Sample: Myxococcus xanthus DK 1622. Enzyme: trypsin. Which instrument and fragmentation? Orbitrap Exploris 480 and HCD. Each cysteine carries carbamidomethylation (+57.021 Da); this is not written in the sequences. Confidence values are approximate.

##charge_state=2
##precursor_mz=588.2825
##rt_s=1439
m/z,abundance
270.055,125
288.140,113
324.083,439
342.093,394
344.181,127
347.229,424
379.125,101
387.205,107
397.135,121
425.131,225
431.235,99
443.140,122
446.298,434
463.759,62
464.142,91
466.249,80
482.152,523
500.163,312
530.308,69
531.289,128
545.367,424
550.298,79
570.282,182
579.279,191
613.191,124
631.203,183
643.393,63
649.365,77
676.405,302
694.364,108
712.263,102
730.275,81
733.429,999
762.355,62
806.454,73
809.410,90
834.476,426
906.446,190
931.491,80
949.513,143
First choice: EN(-17.03)DTGMVVLSK [75%]
Observed mass: 1174.550 Da
Assigned peaks: internal-GMV 288.14 | b_3-H2O 324.08 | b_3 342.09 | y_3 347.23 | internal-GMVV 387.21 | b_4-H2O 425.13 | b_4 443.14 | y_4 446.30 | y_9-H2O++ 466.25 | b_5-H2O 482.15 | b_5 500.16 | y_5 545.37 | precursor-H2O++ 579.28 | b_6-H2O 613.19 | b_6 631.20 | y_6 676.41 | b_7-H2O 712.26 | b_7 730.28 | y_7 733.43 | y_8 834.48 | y_9-H2O 931.49